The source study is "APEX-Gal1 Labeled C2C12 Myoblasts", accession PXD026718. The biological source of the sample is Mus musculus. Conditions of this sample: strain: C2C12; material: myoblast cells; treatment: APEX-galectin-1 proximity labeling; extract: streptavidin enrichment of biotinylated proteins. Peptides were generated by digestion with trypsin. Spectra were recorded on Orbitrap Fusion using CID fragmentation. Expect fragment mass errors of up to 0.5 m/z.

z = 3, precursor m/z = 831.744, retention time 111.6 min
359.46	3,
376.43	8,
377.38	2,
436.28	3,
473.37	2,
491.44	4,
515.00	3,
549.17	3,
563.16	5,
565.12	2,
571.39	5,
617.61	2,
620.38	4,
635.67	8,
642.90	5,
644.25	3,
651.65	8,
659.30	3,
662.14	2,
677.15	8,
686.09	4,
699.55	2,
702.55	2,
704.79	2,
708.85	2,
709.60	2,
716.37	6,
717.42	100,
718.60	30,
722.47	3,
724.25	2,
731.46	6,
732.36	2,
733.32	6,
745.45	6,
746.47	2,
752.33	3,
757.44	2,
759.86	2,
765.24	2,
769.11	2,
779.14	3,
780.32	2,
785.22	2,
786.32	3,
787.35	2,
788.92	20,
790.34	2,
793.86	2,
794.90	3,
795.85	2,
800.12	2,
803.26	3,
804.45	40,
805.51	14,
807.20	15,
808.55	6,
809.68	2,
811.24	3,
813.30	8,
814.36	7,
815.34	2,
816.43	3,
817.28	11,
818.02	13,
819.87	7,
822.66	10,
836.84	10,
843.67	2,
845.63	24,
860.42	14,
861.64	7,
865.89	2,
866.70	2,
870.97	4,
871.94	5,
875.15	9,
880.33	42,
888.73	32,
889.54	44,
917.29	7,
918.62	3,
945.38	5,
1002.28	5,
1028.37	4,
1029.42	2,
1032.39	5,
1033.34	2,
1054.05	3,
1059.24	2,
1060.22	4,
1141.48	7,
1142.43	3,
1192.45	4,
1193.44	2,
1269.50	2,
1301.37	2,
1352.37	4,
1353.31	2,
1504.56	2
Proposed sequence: NSWK[TMT6plex]DPALC[Carbamidomethyl]C[Carbamidomethyl]DLSPEDK[TMT6plex]
Probability correct: 99%
Matched intensity: 56%; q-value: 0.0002
Peaks accounted for:
* 376.43 = y1+
* 377.38 = y1+ iso1
* 491.44 = y2+
* 571.39 = b8++
* 620.38 = y3+
* 651.65 = b9++
* 677.15 = y9++
* 717.42 = y4+
* 718.60 = y4+ iso1
* 731.46 = b10++
* 733.32 = y10++
* 745.45 = b4+
* 746.47 = b4+ iso1
* 788.92 = b11++
* 804.45 = y5+
* 805.51 = y5+ iso1
* 817.28 = y12++
* 836.84 = b12-H2O++ or b12-NH3++
* 845.63 = b12++
* 860.42 = b5+
* 875.15 = y13++
* 880.33 = b13-H2O++ or b13-NH3++
* 888.73 = b13++